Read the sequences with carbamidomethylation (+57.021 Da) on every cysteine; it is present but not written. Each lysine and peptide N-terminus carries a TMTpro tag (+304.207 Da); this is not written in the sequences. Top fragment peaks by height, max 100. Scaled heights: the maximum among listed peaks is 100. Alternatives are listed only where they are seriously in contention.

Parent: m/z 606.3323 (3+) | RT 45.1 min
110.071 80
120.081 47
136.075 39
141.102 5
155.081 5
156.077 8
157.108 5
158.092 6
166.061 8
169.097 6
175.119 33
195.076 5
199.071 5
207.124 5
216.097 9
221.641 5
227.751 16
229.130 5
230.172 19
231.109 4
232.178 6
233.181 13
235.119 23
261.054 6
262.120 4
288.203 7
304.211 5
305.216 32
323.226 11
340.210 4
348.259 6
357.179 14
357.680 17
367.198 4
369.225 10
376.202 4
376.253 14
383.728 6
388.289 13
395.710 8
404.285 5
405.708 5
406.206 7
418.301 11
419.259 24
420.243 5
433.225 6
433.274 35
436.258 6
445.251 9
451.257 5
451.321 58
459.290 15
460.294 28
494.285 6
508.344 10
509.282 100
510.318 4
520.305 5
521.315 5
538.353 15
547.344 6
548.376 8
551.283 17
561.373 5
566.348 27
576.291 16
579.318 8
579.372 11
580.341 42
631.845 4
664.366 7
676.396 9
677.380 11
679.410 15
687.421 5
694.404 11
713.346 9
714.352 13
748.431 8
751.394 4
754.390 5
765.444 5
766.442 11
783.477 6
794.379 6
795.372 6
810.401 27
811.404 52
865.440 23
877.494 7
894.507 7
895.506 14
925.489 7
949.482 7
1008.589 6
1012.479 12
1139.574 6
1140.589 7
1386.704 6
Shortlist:
1. QFVSQLPHMQAAR	confident
Mods: only the fixed ones
Precursor mass error: +0.7 ppm
Intensity explained: 30%
Backbone bonds with an ion: 10 of 12
Protein: Vacuolar protein sorting-associated protein 33A (VPS33A, Q96AX1)
Protein positions: 336-348
Taxon: Homo sapiens
Fragment assignments: y1 = 175.119 | y4 = 445.251 | y5 = 576.291 | y6 = 713.346 | y6^2+ = 357.179 | y7 = 810.401 | y7^2+ = 405.708 | b1 = 433.274 | b2 = 580.341 | b3 = 679.410 | b4 = 766.442 | b5 = 894.507 | y1-H2O = 157.108 | y1-NH3 = 158.092 | y2-NH3 = 229.130 | b4-H2O = 748.431 | immonium H = 110.071 | immonium F = 120.081 | tag ion = 305.216

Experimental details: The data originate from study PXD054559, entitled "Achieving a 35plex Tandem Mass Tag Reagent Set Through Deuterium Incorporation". Species of origin: Homo sapiens. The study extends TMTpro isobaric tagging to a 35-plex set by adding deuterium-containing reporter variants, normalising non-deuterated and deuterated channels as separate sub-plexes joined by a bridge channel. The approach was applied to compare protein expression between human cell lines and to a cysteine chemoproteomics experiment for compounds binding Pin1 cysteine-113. Conditions of this sample: material: cells. The proteins underwent trypsin digestion. Note that fragmentation was by HCD.